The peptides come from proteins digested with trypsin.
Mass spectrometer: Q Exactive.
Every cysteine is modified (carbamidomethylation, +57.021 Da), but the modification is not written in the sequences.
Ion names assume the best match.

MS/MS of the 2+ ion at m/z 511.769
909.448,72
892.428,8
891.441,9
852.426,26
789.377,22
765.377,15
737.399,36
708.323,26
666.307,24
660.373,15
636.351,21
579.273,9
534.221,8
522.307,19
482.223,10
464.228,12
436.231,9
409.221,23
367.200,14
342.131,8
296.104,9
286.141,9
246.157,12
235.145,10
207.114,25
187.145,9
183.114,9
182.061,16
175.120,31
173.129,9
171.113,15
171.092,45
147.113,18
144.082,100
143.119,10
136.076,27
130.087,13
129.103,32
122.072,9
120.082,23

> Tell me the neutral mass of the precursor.
First m/z − 1.00728, then × 2: 1021.523 Da.

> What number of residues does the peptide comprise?
9 residues in total.

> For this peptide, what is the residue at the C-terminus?
It is arginine (R).

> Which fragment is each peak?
{"y1+": 175.120, "y2+": 246.157, "y3+": 409.221, "y4+": 522.307, "y5+": 636.351, "y6+": 737.399, "y7+": 852.426, "y8+": 909.448, "b2+": 171.113, "b3+": 286.141, "y8-H2O+": 891.441, "y8-NH3+": 892.428, "a2+": 143.119, "imm(Y)": 136.076}

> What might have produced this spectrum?
LGDTNLYAR (99%)

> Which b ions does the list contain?
b2 and b3.